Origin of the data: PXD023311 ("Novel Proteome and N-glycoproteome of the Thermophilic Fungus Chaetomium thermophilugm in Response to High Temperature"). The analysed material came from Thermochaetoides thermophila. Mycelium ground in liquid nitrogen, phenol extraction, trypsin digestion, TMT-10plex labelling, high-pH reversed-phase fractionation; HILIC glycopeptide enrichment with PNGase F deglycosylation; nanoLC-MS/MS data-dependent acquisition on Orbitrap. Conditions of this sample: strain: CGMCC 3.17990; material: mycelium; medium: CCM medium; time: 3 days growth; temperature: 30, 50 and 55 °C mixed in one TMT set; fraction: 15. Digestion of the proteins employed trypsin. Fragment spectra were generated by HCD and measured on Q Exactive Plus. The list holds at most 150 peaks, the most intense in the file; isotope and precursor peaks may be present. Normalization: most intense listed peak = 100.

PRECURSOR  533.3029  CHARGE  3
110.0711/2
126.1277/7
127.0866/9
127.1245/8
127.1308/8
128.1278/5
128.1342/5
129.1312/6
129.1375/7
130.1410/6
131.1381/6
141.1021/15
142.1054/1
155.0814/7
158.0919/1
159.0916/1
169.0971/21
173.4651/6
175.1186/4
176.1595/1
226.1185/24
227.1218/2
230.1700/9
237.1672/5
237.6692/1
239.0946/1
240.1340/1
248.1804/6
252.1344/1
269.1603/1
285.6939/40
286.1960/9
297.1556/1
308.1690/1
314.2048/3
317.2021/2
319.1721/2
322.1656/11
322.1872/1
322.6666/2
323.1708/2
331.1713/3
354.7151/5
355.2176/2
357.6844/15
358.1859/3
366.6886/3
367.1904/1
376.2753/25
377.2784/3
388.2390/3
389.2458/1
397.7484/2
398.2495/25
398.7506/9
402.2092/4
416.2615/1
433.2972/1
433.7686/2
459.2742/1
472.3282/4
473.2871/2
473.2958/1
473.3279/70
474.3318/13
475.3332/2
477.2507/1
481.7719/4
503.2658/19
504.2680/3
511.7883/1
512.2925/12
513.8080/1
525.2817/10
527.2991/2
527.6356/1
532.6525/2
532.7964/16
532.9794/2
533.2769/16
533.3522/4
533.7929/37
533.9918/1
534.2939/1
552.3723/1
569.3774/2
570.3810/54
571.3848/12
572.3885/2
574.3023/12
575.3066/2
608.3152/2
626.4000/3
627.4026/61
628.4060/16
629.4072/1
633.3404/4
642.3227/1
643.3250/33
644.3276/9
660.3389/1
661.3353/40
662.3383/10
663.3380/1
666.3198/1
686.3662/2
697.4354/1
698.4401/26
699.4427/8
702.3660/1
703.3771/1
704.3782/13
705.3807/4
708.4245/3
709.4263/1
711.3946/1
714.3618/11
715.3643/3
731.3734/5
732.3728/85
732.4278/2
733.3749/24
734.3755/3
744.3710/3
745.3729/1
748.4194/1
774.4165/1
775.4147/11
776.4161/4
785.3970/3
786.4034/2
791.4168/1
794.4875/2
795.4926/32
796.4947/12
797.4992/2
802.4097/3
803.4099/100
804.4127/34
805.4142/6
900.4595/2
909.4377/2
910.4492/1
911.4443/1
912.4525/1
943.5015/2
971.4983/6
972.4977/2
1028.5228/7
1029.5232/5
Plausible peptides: {"[+229.1629]-SADASAAPAGPPK[+229.1629]": "very high"}
Precursor error: -0.5 ppm
Bonds covered: 12 of 12
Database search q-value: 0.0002
From protein: Nucleoporin NUP56 (NUP56, G0S8I1)
Location: 251-263
Species: Chaetomium thermophilum
Residues the ladder does not order: none
Peak assignments: reporter ion (126.1277), GP-28 internal (127.0866), reporter ion (127.1245), reporter ion (127.1308), reporter ion (128.1278), reporter ion (128.1342), reporter ion (129.1312), reporter ion (129.1375), reporter ion (130.1410), reporter ion (131.1381), AP-28 internal (141.1021), AP-28 internal M+1 (142.1054), GP internal (155.0814), AP internal (169.0971), PAG internal (226.1185), PAG internal M+1 (227.1218), whole tag (230.1700), y2^2 (237.1672), y2^2 M+1 (237.6692), AAP internal (240.1340), GPP internal (252.1344), y3^2 (285.6939), y3^2 M+1 (286.1960), APAG internal (297.1556), y4^2 (314.2048), b1 (317.2021), PAGP internal (323.1708), y1 (376.2753), y1 M+1 (377.2784), b2 (388.2390), b2 M+1 (389.2458), y6^2 (398.2495), y6^2 M+1 (398.7506), y7^2 (433.7686), y2 (473.3279), y2 M+1 (474.3318), y2 M+2 (475.3332), b3 (503.2658), b3 M+1 (504.2680), precursor-18^3 (527.2991), precursor-18^3 M+1 (527.6356), y3-18 (552.3723), y3 (570.3810), y3 M+1 (571.3848), y3 M+2 (572.3885), b4 (574.3023), b4 M+1 (575.3066), y4 (627.4026), y4 M+1 (628.4060), y4 M+2 (629.4072), a5 (633.3404), b5-18 (643.3250), b5-18 M+1 (644.3276), b5 (661.3353), b5 M+1 (662.3383), b5 M+2 (663.3380), y5 (698.4401), y5 M+1 (699.4427), a6 (704.3782), a6 M+1 (705.3807), b6-18 (714.3618), b6-18 M+1 (715.3643), b6 (732.3728), b6 M+1 (733.3749), b6 M+2 (734.3755), a7 (775.4147), a7 M+1 (776.4161), b7-18 (785.3970), b7-18 M+1 (786.4034), y6 (795.4926), y6 M+1 (796.4947), y6 M+2 (797.4992), b7 (803.4099), b7 M+1 (804.4127), b7 M+2 (805.4142), b8 (900.4595), a9 (943.5015), b9 (971.4983), b9 M+1 (972.4977), b10 (1028.5228), b10 M+1 (1029.5232)